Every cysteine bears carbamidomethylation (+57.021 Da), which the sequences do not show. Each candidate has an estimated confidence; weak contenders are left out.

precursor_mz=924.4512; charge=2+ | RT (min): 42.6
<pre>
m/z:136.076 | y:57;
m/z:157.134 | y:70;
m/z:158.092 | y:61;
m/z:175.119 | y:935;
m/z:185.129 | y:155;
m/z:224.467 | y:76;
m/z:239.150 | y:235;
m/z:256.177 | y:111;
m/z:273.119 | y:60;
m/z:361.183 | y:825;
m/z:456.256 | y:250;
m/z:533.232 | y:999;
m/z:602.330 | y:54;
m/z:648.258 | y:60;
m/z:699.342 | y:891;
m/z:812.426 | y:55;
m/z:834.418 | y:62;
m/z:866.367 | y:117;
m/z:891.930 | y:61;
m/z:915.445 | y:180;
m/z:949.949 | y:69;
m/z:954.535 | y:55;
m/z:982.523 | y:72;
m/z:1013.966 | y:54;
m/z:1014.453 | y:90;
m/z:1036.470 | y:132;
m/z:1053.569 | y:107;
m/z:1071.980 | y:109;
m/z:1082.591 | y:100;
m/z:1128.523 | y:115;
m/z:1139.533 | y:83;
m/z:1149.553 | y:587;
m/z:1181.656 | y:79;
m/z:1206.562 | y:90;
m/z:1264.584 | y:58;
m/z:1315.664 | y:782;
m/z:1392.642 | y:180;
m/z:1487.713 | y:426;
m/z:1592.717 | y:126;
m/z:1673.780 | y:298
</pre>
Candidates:
* VRAEGADLGLAFDGDADR (0.99)
Mods: none
Matched intensity: 88%
Bond coverage: 11 of 17
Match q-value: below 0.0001
Protein match: Phosphomannomutase/phosphoglucomutase (OGH68_13780, A0ABY6I626)
Species: Streptomyces peucetius
Order taken from the database: V1-R2, A3-E4, G5-A6, G9-L10, G14-D15, A16-D17
Annotated peaks:
157.13: internal LA-CO
158.09: y1-NH3
175.12: y1
185.13: internal LA
239.15: b2-NH3
256.18: b2
273.12: y2-NH3
361.18: y3
456.26: b4
533.23: y5
648.26: y6
699.34: b7
812.43: b8
866.37: y8
915.45: prec-H2O++
954.54: a10
982.52: b10
1036.47: y10
1053.57: b11
1149.55: y11
1264.58: y12
1315.66: b13
1392.64: y14
1487.71: b15
1592.72: y16
1673.78: b17

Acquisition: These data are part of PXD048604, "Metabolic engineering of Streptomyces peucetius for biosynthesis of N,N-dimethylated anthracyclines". Origin (species): Streptomyces peucetius subsp. caesius. Protein digestion was performed with trypsin. The measurements used Q Exactive HF as the mass spectrometer and HCD for fragmentation.